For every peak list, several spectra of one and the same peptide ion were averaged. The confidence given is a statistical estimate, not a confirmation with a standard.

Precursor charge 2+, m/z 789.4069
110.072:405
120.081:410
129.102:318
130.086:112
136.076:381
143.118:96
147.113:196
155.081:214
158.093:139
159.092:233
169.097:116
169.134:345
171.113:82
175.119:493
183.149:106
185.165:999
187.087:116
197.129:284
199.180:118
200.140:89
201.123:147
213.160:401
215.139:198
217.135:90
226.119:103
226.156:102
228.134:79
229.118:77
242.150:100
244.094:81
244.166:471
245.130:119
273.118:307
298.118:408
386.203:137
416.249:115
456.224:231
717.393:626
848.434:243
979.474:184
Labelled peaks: y1 at 147.113, y2 at 244.166, y4 at 416.249, y7 at 717.393, y8 at 848.434, y9 at 979.474, b2 at 213.160, y1-H2O at 129.102, y1-NH3 at 130.086, y2-H2O at 226.156, a2 at 185.165, immonium F at 120.081
Peptide matches: {"VITGN[Deamidated]LMMPGFTAPK": "99%"}
Chemical formula: C71H116N16O20S2 | Protein's organism: Escherichia coli

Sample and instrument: The sample was sourced from Escherichia coli. Fragmentation was carried out by HCD.